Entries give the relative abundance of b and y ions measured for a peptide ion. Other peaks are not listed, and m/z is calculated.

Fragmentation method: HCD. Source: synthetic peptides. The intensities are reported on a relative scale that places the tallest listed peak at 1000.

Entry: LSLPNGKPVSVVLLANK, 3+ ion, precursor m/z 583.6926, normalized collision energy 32
147.1128 <73> y1
201.1234 <285> b2
261.1557 <162> y2
279.6841 <14> y5++
314.2074 <8> b3
329.2183 <11> y6++
332.1928 <208> y3
445.2769 <232> y4
453.7740 <8> b9++
497.2900 <13> b10++
520.3292 <48> y10++
546.8242 <7> b11++
558.3610 <270> y5
584.3766 <20> y11++
612.8873 <37> y12++
657.4294 <208> y6
669.9088 <106> y13++
709.4425 <48> b14++
710.4196 <74> b7
718.4352 <1000> y14++
756.4978 <49> y7
774.9772 <130> y15++
818.4932 <142> y16++
843.5298 <137> y8
942.5983 <19> y9
993.5728 <19> b10
1039.6510 <595> y10
1092.6411 <23> b11
1167.7460 <12> y11
1191.7096 <15> b12
1224.7675 <47> y12
1304.7937 <12> b13
1338.8103 <17> y13

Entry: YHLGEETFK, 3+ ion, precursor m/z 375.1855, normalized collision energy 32
147.1128 <810> y1
294.1812 <380> y2
301.1295 <1000> b2
395.2289 <264> y3
414.2136 <365> b3
471.2350 <193> b4
524.2715 <69> y4
600.2776 <151> b5

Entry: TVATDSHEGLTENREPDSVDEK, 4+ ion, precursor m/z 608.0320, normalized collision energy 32
147.1128 <129> y1
201.1234 <368> b2
272.1605 <33> b3
276.1554 <328> y2
391.1823 <76> y3
395.1849 <8> y7++
490.2508 <13> y4
577.2828 <109> y5
594.7782 <103> y10++
618.9537 <78> y16+++
647.9644 <166> y17+++
659.2995 <14> y11++
686.3066 <85> y18+++
692.3098 <11> y6
709.8234 <49> y12++
719.9892 <249> y19+++
743.6683 <1000> y20+++
776.6910 <53> y21+++
789.3625 <48> y7
794.8761 <180> y14++
859.3974 <171> y15++
927.9269 <68> y16++
971.4429 <62> y17++
1028.9563 <72> y18++
1079.4802 <18> y19++

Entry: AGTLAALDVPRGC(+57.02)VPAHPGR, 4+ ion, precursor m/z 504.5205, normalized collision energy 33
129.0659 <93> b2
165.1002 <31> y3++
175.1190 <172> y1
230.1135 <406> b3
232.1404 <19> y2
233.6297 <162> y4++
317.6746 <427> y6++
329.1932 <688> y3
343.1976 <64> b4
367.2088 <17> y7++
401.8770 <53> y11+++
414.2347 <29> b5
434.8998 <364> y12+++
466.2521 <186> y4
473.2421 <112> y13+++
510.9368 <598> y14+++
534.6158 <606> y15+++
537.2892 <127> y5
553.7855 <18> y10++
558.2949 <473> y16+++
595.9896 <38> y17+++
602.3118 <597> y11++
634.3420 <521> y6
651.8460 <494> y12++
709.3595 <1000> y13++
765.9016 <563> y14++
801.4201 <415> y15++
836.9387 <263> y16++
893.4807 <21> y17++
950.4625 <16> y9

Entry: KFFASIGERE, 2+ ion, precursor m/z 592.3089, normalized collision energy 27
276.1707 <268> b2
304.1616 <61> y2
423.2391 <119> b3
433.2041 <26> y3
454.7273 <12> y8++
490.2256 <253> y4
494.2762 <110> b4
518.7823 <75> b9++
581.3082 <44> b5
603.3097 <154> y5
690.3417 <404> y6
694.3923 <65> b6
751.4138 <8> b7
761.3788 <467> y7
880.4564 <21> b8
908.4472 <1000> y8
1055.5156 <672> y9

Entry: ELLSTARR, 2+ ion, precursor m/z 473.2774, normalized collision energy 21
175.1190 <482> y1
243.1339 <391> b2
295.6721 <72> y5++
352.2141 <365> y6++
356.2180 <94> b3
408.7561 <1000> y7++
443.2500 <57> b4
503.3049 <97> y4
590.3369 <372> y5
703.4210 <186> y6
771.4359 <485> b7

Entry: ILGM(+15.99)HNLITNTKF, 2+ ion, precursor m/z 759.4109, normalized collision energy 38
166.0863 <96> y1
227.1754 <398> b2
284.1969 <633> b3
294.1812 <912> y2
341.6707 <61> b6++
395.2289 <249> y3
398.2127 <104> b7++
431.2323 <112> b4
509.2718 <141> y4
544.2984 <127> y9++
568.2912 <195> b5
610.3195 <290> y5
646.3268 <60> y11++
682.3341 <1000> b6
723.4036 <131> y6
795.4182 <826> b7
836.4876 <81> y7
908.5023 <303> b8
950.5306 <173> y8
1009.5499 <75> b9
1087.5895 <140> y9
1123.5929 <70> b10

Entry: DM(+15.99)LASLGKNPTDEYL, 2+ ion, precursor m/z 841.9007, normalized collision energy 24
132.1019 <101> y1
263.0696 <877> b2
295.1652 <916> y2
376.1537 <902> b3
424.2078 <92> y3
447.1908 <698> b4
473.7368 <18> b9++
522.2631 <18> b10++
534.2228 <241> b5
539.2347 <54> y4
572.7870 <42> b11++
630.3005 <401> b12++
647.3069 <233> b6
654.3275 <21> y12++
694.8218 <1000> b13++
704.3284 <93> b7
710.8696 <45> y13++
737.3352 <551> y6
776.3534 <411> b14++
832.4233 <224> b8
851.3781 <155> y7
946.4662 <498> b9
979.4731 <120> y8
1036.4945 <642> y9
1043.5190 <17> b10
1144.5667 <144> b11
1149.5786 <222> y10
1236.6107 <403> y11
1259.5936 <138> b12
1307.6478 <175> y12
1388.6362 <212> b13
1420.7318 <40> y13

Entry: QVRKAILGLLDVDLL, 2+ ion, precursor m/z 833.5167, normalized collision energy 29
132.1019 <13> y1
228.1343 <18> b2
245.1860 <70> y2
360.2129 <16> y3
384.2354 <12> b3
433.7822 <16> b8++
459.2813 <18> y4
490.3242 <86> b9++
546.8662 <98> b10++
583.3674 <47> b5
604.3797 <448> b11++
653.9139 <148> b12++
696.4515 <110> b6
711.4274 <1000> b13++
767.9694 <186> b14++
769.4874 <15> y14++
809.5356 <126> b7
866.5571 <48> b8
979.6411 <109> b9
1092.7252 <80> b10
1207.7521 <85> b11
1306.8206 <22> b12
1421.8475 <65> b13